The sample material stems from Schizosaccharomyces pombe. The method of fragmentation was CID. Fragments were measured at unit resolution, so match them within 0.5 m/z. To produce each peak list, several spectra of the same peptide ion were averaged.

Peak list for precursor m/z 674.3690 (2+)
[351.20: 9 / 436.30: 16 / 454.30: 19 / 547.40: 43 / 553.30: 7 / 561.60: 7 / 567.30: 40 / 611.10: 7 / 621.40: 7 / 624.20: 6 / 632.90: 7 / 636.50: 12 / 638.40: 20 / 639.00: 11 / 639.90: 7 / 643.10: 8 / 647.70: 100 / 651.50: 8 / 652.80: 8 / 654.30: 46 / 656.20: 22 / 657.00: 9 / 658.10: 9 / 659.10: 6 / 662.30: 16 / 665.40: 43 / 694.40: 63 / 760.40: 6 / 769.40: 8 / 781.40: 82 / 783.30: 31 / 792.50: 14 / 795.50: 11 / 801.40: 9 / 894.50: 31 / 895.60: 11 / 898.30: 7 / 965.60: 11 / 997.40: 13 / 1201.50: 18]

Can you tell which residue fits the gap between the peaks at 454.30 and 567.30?
A gap of 113.00 fits leucine or isoleucine (L/I), residue mass 113.08.

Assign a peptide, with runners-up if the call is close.
E[-18.0106]LASALSFPVGFK 0.99

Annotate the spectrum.
351.20 = y3, 436.30 = b5-H2O, 454.30 = b5, 547.40 = y5, 553.30 = y11-H2O++, 567.30 = b6, 654.30 = b7, 665.40 = prec-H2O++, 694.40 = y6, 781.40 = y7, 783.30 = b8-H2O, 801.40 = b8, 894.50 = y8, 895.60 = y8 isotope, 965.60 = y9, 997.40 = b10, 1201.50 = b12

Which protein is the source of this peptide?
Phospho-2-dehydro-3-deoxyheptonate aldolase, tyrosine-inhibited (aro4, Q9UT09), residues 186 to 198.